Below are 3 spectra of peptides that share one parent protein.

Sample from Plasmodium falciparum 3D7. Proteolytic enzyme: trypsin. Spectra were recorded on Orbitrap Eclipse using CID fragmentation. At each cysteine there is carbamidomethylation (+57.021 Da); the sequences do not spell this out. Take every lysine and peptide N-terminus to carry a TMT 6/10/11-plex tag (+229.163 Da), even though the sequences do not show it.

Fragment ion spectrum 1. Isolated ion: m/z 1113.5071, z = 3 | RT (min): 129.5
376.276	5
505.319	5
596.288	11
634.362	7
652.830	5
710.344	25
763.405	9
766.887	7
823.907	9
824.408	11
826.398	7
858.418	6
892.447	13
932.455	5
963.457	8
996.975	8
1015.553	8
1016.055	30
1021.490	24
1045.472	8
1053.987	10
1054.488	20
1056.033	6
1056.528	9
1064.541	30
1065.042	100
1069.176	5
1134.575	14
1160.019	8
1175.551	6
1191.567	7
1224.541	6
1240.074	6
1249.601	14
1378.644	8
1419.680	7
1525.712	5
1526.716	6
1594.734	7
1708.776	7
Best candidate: YMNTSHLDLDINS[Phospho]FEDIEEEEEK 99%
Explained peaks:
376.276	5	y1
505.319	5	y2
596.288	11	b8++
634.362	7	y3
652.830	5	b9++
710.344	25	b10++
763.405	9	y4
766.887	7	b11++
823.907	9	b12++
824.408	11	b12++ isotope
826.398	7	b5
858.418	6	b13-H3PO4++
892.447	13	y5
932.455	5	unassigned
963.457	8	b6
996.975	8	unassigned
1015.553	8	unassigned
1016.055	30	unassigned
1021.490	24	y6
1045.472	8	b15++
1053.987	10	b16-H3PO4++
1054.488	20	b16-H3PO4++ isotope
1056.033	6	unassigned
1056.528	9	unassigned
1064.541	30	unassigned
1065.042	100	unassigned
1069.176	5	unassigned
1134.575	14	y7
1160.019	8	unassigned
1175.551	6	unassigned
1191.567	7	b8
1224.541	6	unassigned
1240.074	6	unassigned
1249.601	14	y8
1378.644	8	y9
1419.680	7	b10
1525.712	5	y10
1526.716	6	y10 isotope
1594.734	7	y11-H3PO4
1708.776	7	y12-H3PO4

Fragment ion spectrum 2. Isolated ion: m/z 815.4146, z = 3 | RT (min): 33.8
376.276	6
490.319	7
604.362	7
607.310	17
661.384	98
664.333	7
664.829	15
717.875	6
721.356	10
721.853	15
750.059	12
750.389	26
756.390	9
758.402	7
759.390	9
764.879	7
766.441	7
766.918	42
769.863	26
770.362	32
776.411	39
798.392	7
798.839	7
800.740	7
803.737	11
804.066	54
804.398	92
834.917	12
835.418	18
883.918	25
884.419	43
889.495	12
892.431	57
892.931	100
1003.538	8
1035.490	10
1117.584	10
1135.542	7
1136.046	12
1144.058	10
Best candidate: ERINNNNENNNIDGNNK 99%
Explained peaks:
376.276	6	y1
490.319	7	y2
604.362	7	y3
607.310	17	b8++
661.384	98	y4
664.333	7	b9++
664.829	15	unassigned
717.875	6	unassigned
721.356	10	b10++
721.853	15	b10++ isotope
750.059	12	unassigned
750.389	26	unassigned
756.390	9	unassigned
758.402	7	y5-H2O
759.390	9	y5-NH3
764.879	7	unassigned
766.441	7	unassigned
766.918	42	unassigned
769.863	26	b11-NH3++
770.362	32	b11-NH3++ isotope
776.411	39	y5
798.392	7	unassigned
798.839	7	unassigned
800.740	7	unassigned
803.737	11	unassigned
804.066	54	unassigned
804.398	92	unassigned
834.917	12	b12++
835.418	18	b12++ isotope
883.918	25	b13-NH3++
884.419	43	b13-NH3++ isotope
889.495	12	y6
892.431	57	b13++
892.931	100	b13++ isotope
1003.538	8	y7
1035.490	10	unassigned
1117.584	10	y8
1135.542	7	unassigned
1136.046	12	unassigned
1144.058	10	unassigned

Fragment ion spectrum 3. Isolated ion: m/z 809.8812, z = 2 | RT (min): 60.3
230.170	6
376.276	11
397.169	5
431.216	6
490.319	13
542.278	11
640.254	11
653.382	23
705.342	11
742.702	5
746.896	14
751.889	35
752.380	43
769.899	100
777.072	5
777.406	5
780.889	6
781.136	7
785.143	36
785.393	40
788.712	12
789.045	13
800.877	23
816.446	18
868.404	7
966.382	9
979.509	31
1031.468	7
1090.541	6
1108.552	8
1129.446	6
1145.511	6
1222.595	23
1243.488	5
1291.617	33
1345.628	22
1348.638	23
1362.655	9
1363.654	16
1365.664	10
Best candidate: S[Phospho]NEYYYNK 99%
Explained peaks:
230.170	6	intact tag
376.276	11	y1
397.169	5	b1
431.216	6	unassigned
490.319	13	y2
542.278	11	b3-H3PO4
640.254	11	b3
653.382	23	y3
705.342	11	b4-H3PO4
742.702	5	unassigned
746.896	14	unassigned
751.889	35	unassigned
752.380	43	unassigned
769.899	100	unassigned
777.072	5	unassigned
777.406	5	unassigned
780.889	6	unassigned
781.136	7	unassigned
785.143	36	unassigned
785.393	40	unassigned
788.712	12	unassigned
789.045	13	unassigned
800.877	23	precursor-H2O++
816.446	18	y4
868.404	7	b5-H3PO4
966.382	9	b5
979.509	31	y5
1031.468	7	b6-H3PO4
1090.541	6	y6-H2O
1108.552	8	y6
1129.446	6	b6
1145.511	6	b7-H3PO4
1222.595	23	y7
1243.488	5	b7
1291.617	33	unassigned
1345.628	22	unassigned
1348.638	23	unassigned
1362.655	9	unassigned
1363.654	16	unassigned
1365.664	10	unassigned

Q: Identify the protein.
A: Bromodomain protein, putative (PF3D7_1234100, Q8I581).